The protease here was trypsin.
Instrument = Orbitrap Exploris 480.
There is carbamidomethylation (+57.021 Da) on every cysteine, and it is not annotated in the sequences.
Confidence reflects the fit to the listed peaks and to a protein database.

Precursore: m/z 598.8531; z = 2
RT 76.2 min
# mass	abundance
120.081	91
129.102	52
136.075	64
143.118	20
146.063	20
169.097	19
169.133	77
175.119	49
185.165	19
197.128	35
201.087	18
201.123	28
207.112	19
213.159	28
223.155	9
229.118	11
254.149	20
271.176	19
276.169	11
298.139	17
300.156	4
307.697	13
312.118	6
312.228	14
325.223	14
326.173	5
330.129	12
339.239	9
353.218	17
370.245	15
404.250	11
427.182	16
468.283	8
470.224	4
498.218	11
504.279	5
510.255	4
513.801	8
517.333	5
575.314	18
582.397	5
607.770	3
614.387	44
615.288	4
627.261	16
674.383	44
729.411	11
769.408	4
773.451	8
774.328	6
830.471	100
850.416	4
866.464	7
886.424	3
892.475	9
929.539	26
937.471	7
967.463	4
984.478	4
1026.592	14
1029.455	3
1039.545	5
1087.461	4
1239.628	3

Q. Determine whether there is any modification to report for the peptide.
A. None.

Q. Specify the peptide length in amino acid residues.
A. Residue count: 12.

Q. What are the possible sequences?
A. GIPVGVVAVETR
Conf.: near certain, 99%

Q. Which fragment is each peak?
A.
175.119 y1
276.169 y2
504.279 y4
575.314 y5
674.383 y6
773.451 y7
830.471 y8
929.539 y9
1026.592 y10
513.801 y10++
143.118 a2
254.149 int. PVG
300.156 int. AVE
353.218 int. PVGV

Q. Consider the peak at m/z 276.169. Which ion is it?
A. The signal at m/z 276.169 is annotated y2: the last 2 residues (TR), charge 1+.